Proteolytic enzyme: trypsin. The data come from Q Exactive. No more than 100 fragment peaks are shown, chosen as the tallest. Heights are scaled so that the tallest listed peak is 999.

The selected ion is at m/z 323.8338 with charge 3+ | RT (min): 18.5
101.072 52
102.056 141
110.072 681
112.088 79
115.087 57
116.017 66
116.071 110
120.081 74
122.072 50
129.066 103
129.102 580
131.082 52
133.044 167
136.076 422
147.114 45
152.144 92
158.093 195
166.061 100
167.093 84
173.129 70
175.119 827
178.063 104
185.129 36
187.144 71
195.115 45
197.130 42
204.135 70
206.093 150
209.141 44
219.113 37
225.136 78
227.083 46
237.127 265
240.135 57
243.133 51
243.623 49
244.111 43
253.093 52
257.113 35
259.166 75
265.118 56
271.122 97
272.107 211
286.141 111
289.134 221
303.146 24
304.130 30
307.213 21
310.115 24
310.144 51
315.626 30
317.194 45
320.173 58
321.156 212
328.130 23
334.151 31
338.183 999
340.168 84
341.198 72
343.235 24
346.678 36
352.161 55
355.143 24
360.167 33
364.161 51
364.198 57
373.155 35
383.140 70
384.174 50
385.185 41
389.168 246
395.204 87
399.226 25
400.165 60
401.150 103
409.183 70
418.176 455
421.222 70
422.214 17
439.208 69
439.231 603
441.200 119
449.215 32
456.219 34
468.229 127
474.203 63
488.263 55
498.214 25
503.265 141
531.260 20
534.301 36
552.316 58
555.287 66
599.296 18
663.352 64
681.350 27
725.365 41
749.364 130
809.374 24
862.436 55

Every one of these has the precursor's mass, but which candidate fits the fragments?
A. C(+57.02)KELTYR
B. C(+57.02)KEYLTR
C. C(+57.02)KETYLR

C(+57.02)KELTYR, choice A.

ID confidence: 99%
Annotated peaks:
| m/z | ion |
|---|---|
| 175.119 | y1 |
| 338.183 | y2 |
| 439.231 | y3 |
| 552.316 | y4 |
| 289.134 | b2 |
| 418.176 | b3 |
| 531.260 | b4 |
| 158.093 | y1-NH3 |
| 320.173 | y2-H2O |
| 321.156 | y2-NH3 |
| 421.222 | y3-H2O |
| 534.301 | y4-H2O |
| 663.352 | y5-H2O |
| 271.122 | b2-H2O |
| 272.107 | b2-NH3 |
| 400.165 | b3-H2O |
| 401.150 | b3-NH3 |
| 133.044 | a1 |
| 503.265 | a4 |
| 243.133 | int(EL) |
| 265.118 | int(TY) |
| 102.056 | imm. E |
| 112.088 | imm. R-NH3 |
| 136.076 | imm. Y |
Likely co-fragmented peptide: VHM(+15.99)NVGTIGHVDHGK, 5+, precursor 324.17. Ions: y1 147.114, y2 204.135, b3 384.174, y4 456.219, b4 498.214, y5 555.287